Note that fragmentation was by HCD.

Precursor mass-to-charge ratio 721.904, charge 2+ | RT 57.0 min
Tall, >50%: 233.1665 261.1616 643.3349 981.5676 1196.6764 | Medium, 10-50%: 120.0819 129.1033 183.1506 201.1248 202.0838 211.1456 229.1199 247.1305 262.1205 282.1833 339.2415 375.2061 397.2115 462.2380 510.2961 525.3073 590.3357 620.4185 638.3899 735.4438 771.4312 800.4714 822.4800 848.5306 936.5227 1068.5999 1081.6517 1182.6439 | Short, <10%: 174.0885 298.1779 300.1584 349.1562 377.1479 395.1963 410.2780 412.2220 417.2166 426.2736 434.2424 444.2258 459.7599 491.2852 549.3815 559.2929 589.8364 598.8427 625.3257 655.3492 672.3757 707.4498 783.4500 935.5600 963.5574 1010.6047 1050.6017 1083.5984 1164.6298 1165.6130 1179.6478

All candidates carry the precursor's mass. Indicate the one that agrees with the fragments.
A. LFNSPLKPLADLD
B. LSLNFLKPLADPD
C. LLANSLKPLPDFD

LFNSPLKPLADLD, candidate A.

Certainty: 0.99
Peak labels: {"120.08": "F immonium", "174.09": "internal-NS-CO", "183.15": "internal-PL-CO", "202.08": "internal-NS", "211.15": "internal-PL", "229.12": "y2-H2O", "233.17": "a2", "247.13": "y2", "261.16": "b2", "262.12": "internal-FN", "282.18": "internal-PLA", "298.18": "internal-SPL", "300.16": "internal-LAD", "339.24": "internal-PLK", "349.16": "internal-FNS", "375.21": "b3", "397.21": "internal-PLAD", "410.28": "internal-KPLA", "412.22": "internal-NSPL", "426.27": "internal-SPLK", "434.24": "a4", "444.23": "b4-H2O", "462.24": "b4", "491.29": "y9²⁺", "510.30": "internal-PLADL", "549.38": "internal-PLKPL", "559.29": "b5", "589.84": "b11-H2O²⁺", "598.84": "b11²⁺", "620.42": "internal-PLKPLA", "625.33": "y6-H2O", "643.33": "y6", "655.35": "b6-NH3", "672.38": "b6", "771.43": "y7", "783.45": "b7-NH3", "800.47": "b7", "963.56": "y9-H2O", "981.57": "y9", "1010.60": "b9", "1068.60": "y10", "1081.65": "b10", "1164.63": "y11-H2O", "1165.61": "y11-NH3", "1179.65": "b11-NH3", "1182.64": "y11", "1196.68": "b11"}